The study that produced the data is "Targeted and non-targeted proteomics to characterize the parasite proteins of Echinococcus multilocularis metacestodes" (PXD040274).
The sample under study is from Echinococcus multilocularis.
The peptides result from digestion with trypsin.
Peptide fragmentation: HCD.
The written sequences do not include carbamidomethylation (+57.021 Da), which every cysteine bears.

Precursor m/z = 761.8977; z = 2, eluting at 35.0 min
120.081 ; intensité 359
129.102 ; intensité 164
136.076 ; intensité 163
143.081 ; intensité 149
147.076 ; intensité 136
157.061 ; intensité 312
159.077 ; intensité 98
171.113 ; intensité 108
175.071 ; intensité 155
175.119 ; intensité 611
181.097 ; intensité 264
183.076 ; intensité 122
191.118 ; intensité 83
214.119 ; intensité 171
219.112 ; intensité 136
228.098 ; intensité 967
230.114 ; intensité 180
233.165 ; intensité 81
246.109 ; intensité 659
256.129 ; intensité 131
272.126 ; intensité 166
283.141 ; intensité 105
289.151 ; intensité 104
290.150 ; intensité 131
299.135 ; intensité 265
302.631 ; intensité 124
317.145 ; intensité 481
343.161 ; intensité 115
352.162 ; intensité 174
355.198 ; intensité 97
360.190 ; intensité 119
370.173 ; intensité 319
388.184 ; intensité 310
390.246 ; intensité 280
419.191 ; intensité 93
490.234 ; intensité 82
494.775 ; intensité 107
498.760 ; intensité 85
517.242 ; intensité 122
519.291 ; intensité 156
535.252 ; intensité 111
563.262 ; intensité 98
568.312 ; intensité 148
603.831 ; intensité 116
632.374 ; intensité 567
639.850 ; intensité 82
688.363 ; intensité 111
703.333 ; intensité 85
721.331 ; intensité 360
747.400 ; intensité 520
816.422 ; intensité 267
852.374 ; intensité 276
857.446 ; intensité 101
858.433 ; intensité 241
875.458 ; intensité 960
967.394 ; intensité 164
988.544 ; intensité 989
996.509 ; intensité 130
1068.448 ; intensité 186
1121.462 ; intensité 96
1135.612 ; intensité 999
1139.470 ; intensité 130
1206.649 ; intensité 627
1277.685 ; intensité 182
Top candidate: SSAAAFLQDLESKR [0.99]
Mods: none; Theoretical neutral mass: 1521.7787 Da; Precursor error: +1.4 ppm; Explained intensity: 75%; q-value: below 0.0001; Protein: Actin modulator protein (EmuJ_000882500, A0A068Y8T5); Protein positions: 262-275; Organism: Echinococcus multilocularis; Precursor neutral mass: 1521.781 Da; Residues whose order the peaks leave open: S12-K13
Fragment assignments:
120.081,immonium F
143.081,internal AA
147.076,a2
157.061,b2-18
159.077,internal SA
175.071,b2
175.119,y1
191.118,internal AF-28
214.119,internal AAA
219.112,internal AF
228.098,b3-18
230.114,internal SAA
246.109,b3
289.151,a4
290.150,internal AAF
299.135,b4-18
317.145,b4
360.190,a5
370.173,b5-18
388.184,b5
390.246,y3
494.775,y8^2
517.242,b6-18
519.291,y4
535.252,b6
568.312,y9^2
603.831,y10^2
632.374,y5
747.400,y6
857.446,y7-18
858.433,y7-17
875.458,y7
988.544,y8
1135.612,y9
1206.649,y10
1277.685,y11